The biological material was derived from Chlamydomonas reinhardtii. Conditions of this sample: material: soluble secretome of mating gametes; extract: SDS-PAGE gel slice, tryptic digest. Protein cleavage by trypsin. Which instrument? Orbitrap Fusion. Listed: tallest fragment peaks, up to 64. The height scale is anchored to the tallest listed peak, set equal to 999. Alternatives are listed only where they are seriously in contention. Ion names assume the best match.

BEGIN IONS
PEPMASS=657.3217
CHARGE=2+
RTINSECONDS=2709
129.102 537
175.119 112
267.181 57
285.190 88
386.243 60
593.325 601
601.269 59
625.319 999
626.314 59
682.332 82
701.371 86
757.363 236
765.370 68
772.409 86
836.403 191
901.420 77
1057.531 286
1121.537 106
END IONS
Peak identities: y1 +R at 175.119 | y5 at 625.319 | y6 +G at 682.332 | b3 +KGV at 285.190 | y7-CH4SO at 765.370 | y8-CH4SO at 836.403 | y11-CH4SO at 1121.537 | b3-H2O at 267.181
Plausible peptides: {"KGVEAM(+15.99)GM(+15.99)VGFR": "90%"}
Modifications: oxidation on M6 and oxidation on M8 | Mass error: +1.6 ppm | Bonds covered: 4 of 11 | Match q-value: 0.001 | Protein's organism: Chlamydomonas reinhardtii | Neutral mass: 1312.629 Da | Residues the ladder does not order: K1-V3, E4-M6, M8-F11